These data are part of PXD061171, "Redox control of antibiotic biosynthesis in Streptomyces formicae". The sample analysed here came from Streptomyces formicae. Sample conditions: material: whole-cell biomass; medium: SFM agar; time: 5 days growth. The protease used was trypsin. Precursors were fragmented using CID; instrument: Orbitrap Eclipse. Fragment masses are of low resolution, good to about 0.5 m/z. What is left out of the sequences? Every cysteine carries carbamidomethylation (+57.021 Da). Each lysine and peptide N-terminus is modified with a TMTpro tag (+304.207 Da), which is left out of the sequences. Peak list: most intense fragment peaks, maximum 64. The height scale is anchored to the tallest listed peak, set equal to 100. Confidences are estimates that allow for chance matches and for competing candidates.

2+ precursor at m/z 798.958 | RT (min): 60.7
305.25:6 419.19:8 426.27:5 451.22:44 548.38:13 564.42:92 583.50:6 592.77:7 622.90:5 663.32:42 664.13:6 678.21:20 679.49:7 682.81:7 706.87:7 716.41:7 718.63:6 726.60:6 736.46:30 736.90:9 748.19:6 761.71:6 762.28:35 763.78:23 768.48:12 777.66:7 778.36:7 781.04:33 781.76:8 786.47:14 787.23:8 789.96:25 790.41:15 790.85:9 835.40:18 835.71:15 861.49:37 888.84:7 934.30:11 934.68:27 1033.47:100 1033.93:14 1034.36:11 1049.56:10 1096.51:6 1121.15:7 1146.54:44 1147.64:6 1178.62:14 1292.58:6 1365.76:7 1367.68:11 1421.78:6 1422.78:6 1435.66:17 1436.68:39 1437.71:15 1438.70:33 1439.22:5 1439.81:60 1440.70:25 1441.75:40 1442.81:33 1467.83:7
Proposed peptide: NEDVVGDIK [secure]
Mods: only the fixed ones | Calculated mass: 1595.9016 Da | Intensity explained: 47% | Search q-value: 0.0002 | Source protein: Uncharacterized protein (KY5_0160c, A0A291Q100) | Location: 115-123 | Species: Streptomyces formicae | Neutral mass: 1595.901 Da
Annotated peaks: 451.22 is y1 | 564.42 is y2 | 679.49 is y3 | 736.46 is y4 | 835.40 is y5 | 934.68 is y6 | 1049.56 is y7 | 1178.62 is y8 | 419.19 is b1 | 548.38 is b2 | 663.32 is b3 | 762.28 is b4 | 861.49 is b5 | 1033.47 is b7 | 1146.54 is b8 | 789.96 is precursor-H2O++ | 664.13 is b3 iso1 | 1147.64 is b8 iso1